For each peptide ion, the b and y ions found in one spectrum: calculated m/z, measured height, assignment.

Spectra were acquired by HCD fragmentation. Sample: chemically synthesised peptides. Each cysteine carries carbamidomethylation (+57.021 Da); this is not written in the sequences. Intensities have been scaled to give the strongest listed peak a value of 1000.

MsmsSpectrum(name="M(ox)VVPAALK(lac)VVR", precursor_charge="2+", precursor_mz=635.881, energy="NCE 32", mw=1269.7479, peaks={175.119: (96, "y1"), 247.111: (580, "b2"), 274.187: (21, "y2"), 343.732: (1, "y5^2"), 346.180: (553, "b3"), 373.256: (17, "y3"), 379.250: (1, "y6^2"), 414.769: (1, "y7^2"), 463.295: (119, "y8^2"), 512.829: (10, "y9^2"), 514.269: (1, "b5"), 573.372: (18, "y4"), 585.307: (5, "b6"), 686.456: (28, "y5"), 757.493: (50, "y6"), 828.530: (47, "y7"), 898.507: (2, "b8"), 925.583: (1000, "y8"), 1024.651: (155, "y9"), 1096.643: (1, "b10"), 1123.720: (7, "y10")})

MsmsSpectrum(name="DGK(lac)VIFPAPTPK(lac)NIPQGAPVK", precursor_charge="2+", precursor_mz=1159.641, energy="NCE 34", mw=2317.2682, peaks={147.113: (68, "y1"), 173.056: (21, "b2"), 343.234: (182, "y3"), 373.172: (1000, "b3"), 471.293: (42, "y5"), 472.240: (331, "b4"), 585.324: (79, "b5"), 610.854: (77, "y11^2"), 696.404: (574, "y7"), 732.393: (23, "b6"), 809.488: (66, "y8"), 923.531: (43, "y9"), 1220.700: (140, "y11"), 1418.800: (104, "y13"), 1586.890: (182, "y15")})

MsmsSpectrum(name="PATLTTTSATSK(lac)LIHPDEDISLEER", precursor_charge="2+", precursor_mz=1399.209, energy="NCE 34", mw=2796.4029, peaks={169.097: (188, "b2"), 175.119: (174, "y1"), 270.145: (443, "b3"), 304.162: (226, "y2"), 383.229: (153, "b4"), 433.204: (68, "y3"), 484.277: (87, "b5"), 546.288: (40, "y4"), 585.324: (31, "b6"), 633.320: (130, "y5"), 746.404: (559, "y6"), 844.441: (42, "b9"), 861.431: (100, "y7"), 945.489: (38, "b10"), 990.474: (390, "y8"), 1105.501: (70, "y9"), 1202.554: (1000, "y10"), 1339.612: (494, "y11"), 1452.697: (195, "y12"), 1565.781: (110, "y13"), 1595.864: (50, "b15"), 1765.897: (54, "y14"), 1852.929: (81, "y15"), 1953.976: (42, "y16")})

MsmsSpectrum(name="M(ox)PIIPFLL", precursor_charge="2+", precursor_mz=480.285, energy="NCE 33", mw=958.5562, peaks={132.102: (483, "y1"), 245.095: (482, "b2"), 245.186: (173, "y2"), 358.180: (709, "b3"), 471.264: (1000, "b4"), 568.316: (92, "b5"), 715.385: (269, "b6")})

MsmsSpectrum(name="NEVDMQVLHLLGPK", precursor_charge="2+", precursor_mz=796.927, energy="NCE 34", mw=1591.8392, peaks={147.113: (178, "y1"), 244.093: (1000, "b2"), 244.166: (158, "y2"), 301.187: (187, "y3"), 343.161: (384, "b3"), 414.271: (110, "y4"), 458.188: (188, "b4"), 527.355: (142, "y5"), 568.336: (54, "y10^2"), 625.850: (70, "y11^2"), 664.414: (236, "y6"), 777.498: (285, "y7"), 876.567: (205, "y8"), 1004.625: (119, "y9"), 1135.666: (155, "y10"), 1250.693: (294, "y11"), 1349.761: (117, "y12")})

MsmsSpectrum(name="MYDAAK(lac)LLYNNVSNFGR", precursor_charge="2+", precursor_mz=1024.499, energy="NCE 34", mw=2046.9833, peaks={175.119: (217, "y1"), 232.140: (143, "y2"), 295.111: (83, "b2"), 379.209: (120, "y3"), 410.138: (356, "b3"), 481.175: (104, "b4"), 493.252: (110, "y4"), 552.212: (107, "b5"), 580.284: (287, "y5"), 679.352: (87, "y6"), 752.328: (96, "b6"), 793.395: (184, "y7"), 865.412: (49, "b7"), 907.438: (498, "y8"), 1070.501: (1000, "y9"), 1183.585: (875, "y10"), 1255.603: (18, "b10"), 1296.670: (827, "y11"), 1496.786: (315, "y12"), 1567.823: (159, "y13"), 1638.860: (43, "y14"), 1753.887: (51, "y15")})

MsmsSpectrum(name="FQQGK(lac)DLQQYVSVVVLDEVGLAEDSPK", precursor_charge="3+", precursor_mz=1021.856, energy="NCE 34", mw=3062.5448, peaks={147.113: (149, "y1"), 244.166: (495, "y2"), 276.134: (350, "b2"), 331.198: (510, "y3"), 388.682: (51, "b6^2"), 404.193: (155, "b3"), 445.224: (62, "b7^2"), 446.225: (289, "y4"), 461.214: (42, "b4"), 509.254: (133, "b8^2"), 573.283: (307, "b9^2"), 575.267: (293, "y5"), 646.304: (552, "y6"), 654.815: (455, "b10^2"), 661.330: (351, "b5"), 704.349: (92, "b11^2"), 747.865: (78, "b12^2"), 759.388: (273, "y7"), 776.357: (320, "b6"), 816.410: (1000, "y8"), 889.441: (268, "b7"), 915.478: (338, "y9"), 1017.500: (389, "b8"), 1044.521: (276, "y10"), 1145.559: (609, "b9"), 1159.548: (554, "y11"), 1272.632: (486, "y12"), 1308.622: (156, "b10"), 1371.700: (354, "y13"), 1407.690: (61, "b11"), 1470.769: (190, "y14"), 1656.869: (55, "y16")})

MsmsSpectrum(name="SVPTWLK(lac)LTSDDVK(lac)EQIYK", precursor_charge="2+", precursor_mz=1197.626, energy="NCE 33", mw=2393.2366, peaks={147.113: (390, "y1"), 310.176: (407, "y2"), 551.319: (446, "y4"), 680.361: (228, "y5"), 880.477: (364, "y6"), 979.546: (155, "y7"), 1094.573: (361, "y8"), 1209.600: (277, "y9"), 1296.632: (509, "y10"), 1397.679: (1000, "y11"), 1510.764: (765, "y12"), 1710.880: (483, "y13")})

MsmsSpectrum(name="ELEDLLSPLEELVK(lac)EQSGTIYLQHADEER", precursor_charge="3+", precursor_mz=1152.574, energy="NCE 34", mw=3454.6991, peaks={175.119: (1000, "y1"), 217.106: (719, "y3^2"), 243.134: (568, "b2"), 756.327: (898, "y6"), 1160.533: (757, "y9"), 1431.686: (767, "y12")})

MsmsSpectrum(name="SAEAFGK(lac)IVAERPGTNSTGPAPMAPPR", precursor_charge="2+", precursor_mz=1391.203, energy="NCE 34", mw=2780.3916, peaks={175.119: (425, "y1"), 272.172: (203, "y2"), 359.156: (283, "b4"), 369.224: (1000, "y3"), 668.355: (443, "y6"), 803.910: (769, "y16^2"), 876.446: (379, "b8"), 893.466: (418, "y9"), 994.514: (270, "y10"), 1247.647: (523, "y24^2"), 1331.695: (422, "b12"), 1450.711: (966, "y15")})

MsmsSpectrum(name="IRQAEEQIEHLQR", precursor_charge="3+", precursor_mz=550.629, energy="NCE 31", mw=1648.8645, peaks={175.119: (613, "y1"), 235.148: (60, "b4^2"), 270.192: (102, "b2"), 277.164: (713, "y4^2"), 299.669: (130, "b5^2"), 303.178: (266, "y2"), 341.685: (11, "y5^2"), 364.190: (457, "b6^2"), 398.227: (74, "y6^2"), 398.251: (46, "b3"), 416.262: (582, "y3"), 428.220: (696, "b7^2"), 462.257: (143, "y7^2"), 469.288: (204, "b4"), 484.762: (73, "b8^2"), 526.778: (30, "y8^2"), 553.320: (708, "y4"), 598.331: (1000, "b5"), 617.812: (272, "b10^2"), 674.354: (136, "b11^2"), 682.363: (889, "y5"), 727.373: (638, "b6"), 795.447: (550, "y6"), 855.432: (977, "b7"), 968.516: (190, "b8"), 1052.548: (7, "y8"), 1097.559: (199, "b9")})

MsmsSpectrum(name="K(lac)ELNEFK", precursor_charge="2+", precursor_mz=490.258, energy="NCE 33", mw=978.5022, peaks={147.113: (1000, "y1"), 294.181: (837, "y2"), 330.166: (485, "b2"), 443.250: (162, "b3"), 537.267: (196, "y4"), 650.351: (948, "y5"), 686.336: (100, "b5"), 779.393: (538, "y6")})

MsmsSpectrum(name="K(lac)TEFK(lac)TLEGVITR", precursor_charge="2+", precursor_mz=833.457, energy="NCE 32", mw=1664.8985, peaks={175.119: (835, "y1"), 276.167: (230, "y2"), 302.171: (615, "b2"), 389.251: (441, "y3"), 431.214: (492, "b3"), 488.319: (47, "y4"), 545.341: (369, "y5"), 561.290: (12, "b8^2"), 578.282: (211, "b4"), 618.353: (30, "y10^2"), 674.383: (466, "y6"), 746.401: (9, "b12^2"), 778.398: (15, "b5"), 787.467: (232, "y7"), 879.446: (51, "b6"), 888.515: (1000, "y8"), 1088.631: (533, "y9"), 1178.594: (33, "b9"), 1235.699: (379, "y10"), 1364.742: (274, "y11"), 1390.746: (32, "b11"), 1465.790: (236, "y12")})

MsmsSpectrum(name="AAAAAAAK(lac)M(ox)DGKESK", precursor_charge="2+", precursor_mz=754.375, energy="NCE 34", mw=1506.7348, peaks={143.081: (541, "b2"), 147.113: (392, "y1"), 214.119: (1000, "b3"), 234.145: (65, "y2"), 285.156: (751, "b4"), 356.193: (517, "b5"), 427.230: (315, "b6"), 498.267: (135, "b7"), 1365.668: (78, "y13")})